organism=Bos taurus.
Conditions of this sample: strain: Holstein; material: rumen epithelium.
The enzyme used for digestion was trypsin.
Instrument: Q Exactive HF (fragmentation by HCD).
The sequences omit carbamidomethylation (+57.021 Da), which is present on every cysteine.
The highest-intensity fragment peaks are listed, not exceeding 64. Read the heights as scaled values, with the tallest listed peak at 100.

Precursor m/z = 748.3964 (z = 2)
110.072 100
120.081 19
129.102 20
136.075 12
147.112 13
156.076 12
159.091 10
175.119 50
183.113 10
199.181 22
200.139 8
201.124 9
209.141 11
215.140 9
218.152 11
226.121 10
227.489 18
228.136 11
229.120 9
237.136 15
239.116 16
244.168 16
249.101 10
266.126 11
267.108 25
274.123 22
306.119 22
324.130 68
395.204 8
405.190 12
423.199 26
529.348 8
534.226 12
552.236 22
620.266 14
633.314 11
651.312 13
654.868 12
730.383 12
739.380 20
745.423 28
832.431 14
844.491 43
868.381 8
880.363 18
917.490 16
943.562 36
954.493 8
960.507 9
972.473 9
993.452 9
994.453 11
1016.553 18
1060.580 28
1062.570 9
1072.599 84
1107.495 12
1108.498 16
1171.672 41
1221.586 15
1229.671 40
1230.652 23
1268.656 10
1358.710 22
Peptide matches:
#1 EGHVEVVSELLQR as its M+1 isotope (highly likely, 90%)
Mods: none; Formula: C64H107N19O22; Calculated monoisotopic mass: 1493.7838 Da; Share of listed intensity explained: 48%; Stretches of unproven order: E1-G2, S8-E9, L10-Q12
Fragment ions: 110.072 [Imm-H], 175.119 [y(1)], 201.124 [int. VE-CO], 209.141 [int. HV-CO], 229.120 [int. VE], 237.136 [int. HV], 306.119 [b(3)-H2O], 324.130 [b(3)], 395.204 [a(4)], 405.190 [b(4)-H2O], 423.199 [b(4)], 529.348 [y(4)], 534.226 [b(5)-H2O], 651.312 [b(6)], 654.868 [y(11)++], 745.423 [y(6)], 844.491 [y(7)], 943.562 [y(8)], 1072.599 [y(9)], 1171.672 [y(10)]